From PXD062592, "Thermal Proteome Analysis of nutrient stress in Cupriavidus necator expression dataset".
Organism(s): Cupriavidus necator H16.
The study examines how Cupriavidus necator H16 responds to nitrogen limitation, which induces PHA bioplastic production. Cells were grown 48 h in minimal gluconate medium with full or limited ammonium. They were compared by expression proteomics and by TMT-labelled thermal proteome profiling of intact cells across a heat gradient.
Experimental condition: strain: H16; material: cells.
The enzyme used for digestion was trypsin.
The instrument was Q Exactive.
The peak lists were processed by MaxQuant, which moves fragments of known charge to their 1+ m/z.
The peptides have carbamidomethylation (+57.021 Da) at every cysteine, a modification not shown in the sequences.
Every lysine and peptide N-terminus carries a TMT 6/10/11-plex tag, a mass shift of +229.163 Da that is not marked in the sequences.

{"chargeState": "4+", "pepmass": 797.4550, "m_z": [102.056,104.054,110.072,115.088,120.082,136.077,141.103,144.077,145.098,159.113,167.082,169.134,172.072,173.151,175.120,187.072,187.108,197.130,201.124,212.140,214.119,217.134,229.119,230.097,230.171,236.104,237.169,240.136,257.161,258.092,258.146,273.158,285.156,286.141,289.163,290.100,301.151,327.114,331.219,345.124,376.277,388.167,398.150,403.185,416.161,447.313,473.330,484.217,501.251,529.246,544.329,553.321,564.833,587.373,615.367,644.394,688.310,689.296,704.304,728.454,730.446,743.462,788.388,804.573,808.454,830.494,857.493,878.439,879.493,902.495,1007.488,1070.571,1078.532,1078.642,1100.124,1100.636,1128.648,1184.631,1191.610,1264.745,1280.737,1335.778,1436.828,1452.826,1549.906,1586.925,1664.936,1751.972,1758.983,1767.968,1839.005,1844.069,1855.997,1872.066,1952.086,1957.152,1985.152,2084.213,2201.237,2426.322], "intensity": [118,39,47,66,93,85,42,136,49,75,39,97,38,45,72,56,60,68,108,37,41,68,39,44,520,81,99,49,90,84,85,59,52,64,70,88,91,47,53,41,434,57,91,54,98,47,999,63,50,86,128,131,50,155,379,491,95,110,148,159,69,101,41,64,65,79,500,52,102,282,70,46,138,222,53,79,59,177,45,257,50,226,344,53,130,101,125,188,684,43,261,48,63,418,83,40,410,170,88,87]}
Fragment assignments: 102.056 is E immonium | 120.082 is F immonium | 144.077 is internal GN-CO | 159.113 is internal SV-CO | 172.072 is internal GN | 187.108 is internal SV | 201.124 is internal DI-CO | 214.119 is internal VN | 229.119 is internal DI | 230.171 is cleaved tag | 237.169 is y(2) 2+ | 285.156 is internal VNA | 286.141 is internal GDI | 331.219 is b(1) | 376.277 is y(1) | 473.330 is y(2) | 544.329 is b(3) | 587.373 is y(3) | 615.367 is b(4) | 644.394 is y(4) | 728.454 is b(5) | 730.446 is internal PFQK | 743.462 is y(5) | 830.494 is y(6) | 857.493 is b(6) | 902.495 is internal PFQKGD | 1100.124 is b(16) 2+ | 1128.648 is b(17) 2+ | 1586.925 is b(10) | 1758.983 is b(12) | 1844.069 is a(13) | 1872.066 is b(13) | 1957.152 is a(14) | 1985.152 is b(14) | 2084.213 is b(15) | 2426.322 is b(19)-H2O
Likeliest peptide: TVNALEPFQKGDILVDGTSVGNPK
P(correct): 99%
PTMs: only the fixed ones; Formula: C134[13C]12H239N32[15N]3O43; Precursor error: +0.1 ppm; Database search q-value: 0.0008; Protein: ABC-type transporter, ATPase component: PAAT family (H16_A0475, Q0KEE6); Species: Cupriavidus necator; Precursor neutral mass: 3185.791 Da; Order not fixed by the main ion series: V2-N3, P7-K10, G11-D12